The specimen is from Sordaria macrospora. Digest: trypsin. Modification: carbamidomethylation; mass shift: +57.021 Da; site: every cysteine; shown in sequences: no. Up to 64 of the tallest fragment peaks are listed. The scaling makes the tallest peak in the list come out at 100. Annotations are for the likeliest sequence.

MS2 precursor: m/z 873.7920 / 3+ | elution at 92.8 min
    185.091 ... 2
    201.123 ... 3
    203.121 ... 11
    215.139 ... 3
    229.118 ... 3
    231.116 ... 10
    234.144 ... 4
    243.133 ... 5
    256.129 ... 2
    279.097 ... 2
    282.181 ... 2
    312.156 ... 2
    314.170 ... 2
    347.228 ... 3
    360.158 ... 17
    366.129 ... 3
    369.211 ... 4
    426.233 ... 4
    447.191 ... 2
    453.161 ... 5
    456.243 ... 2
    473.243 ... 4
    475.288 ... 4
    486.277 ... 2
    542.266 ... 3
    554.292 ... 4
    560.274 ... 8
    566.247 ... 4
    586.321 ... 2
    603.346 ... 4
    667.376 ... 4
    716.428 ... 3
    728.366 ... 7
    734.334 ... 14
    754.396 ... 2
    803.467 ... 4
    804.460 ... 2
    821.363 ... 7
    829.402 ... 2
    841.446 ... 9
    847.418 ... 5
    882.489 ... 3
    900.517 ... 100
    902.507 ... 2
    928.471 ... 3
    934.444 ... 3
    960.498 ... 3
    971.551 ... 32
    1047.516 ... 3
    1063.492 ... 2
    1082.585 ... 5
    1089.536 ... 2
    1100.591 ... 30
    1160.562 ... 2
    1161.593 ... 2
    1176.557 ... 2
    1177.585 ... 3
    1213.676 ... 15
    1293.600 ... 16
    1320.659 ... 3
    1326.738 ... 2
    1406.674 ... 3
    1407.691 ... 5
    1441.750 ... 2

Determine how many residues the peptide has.
Number of residues: 24.

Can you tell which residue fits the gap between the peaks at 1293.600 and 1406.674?
The gap comes to 113.074. The residue that fits is leucine or isoleucine (L/I), residue mass 113.084.

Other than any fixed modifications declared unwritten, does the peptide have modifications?
No.

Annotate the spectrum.
ion	m/z
y(2) +SK	234.14
y(3) +L	347.23
y(4) +Q	475.29
y(5) +Q	603.35
y(6) +L	716.43
y(7) +S	803.47
y(8) +P	900.52
y(9) +A	971.55
y(9)++	486.28
y(10) +E	1100.59
y(11) +I	1213.68
b(2) +MV	231.12
b(3) +E	360.16
b(4) +I	473.24
b(5) +S	560.27
b(7) +PA	728.37
b(8) +L	841.45
b(9) +S	928.47
b(12) +SYD	1293.60
b(13) +I	1406.67
y(5)-NH3	586.32
y(10)-H2O	1082.59
b(5)-H2O	542.27
b(11)-H2O	1160.56
a(2)	203.12
internal-SP	185.09
internal-IS	201.12
internal-EI-CO	215.14
internal-VE	229.12
internal-EI	243.13
internal-SPA	256.13
internal-YD	279.10
internal-PAL	282.18
internal-IEA	314.17
internal-SYD	366.13
internal-ISPA	369.21
internal-PSLQ	426.23
internal-SSYD	453.16
internal-PALSS	456.24
internal-PSLQQ	554.29
internal-PSLQQL	667.38

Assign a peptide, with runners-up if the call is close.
{"MVEISPALSSYDIIEAPSLQQLSK": "high"}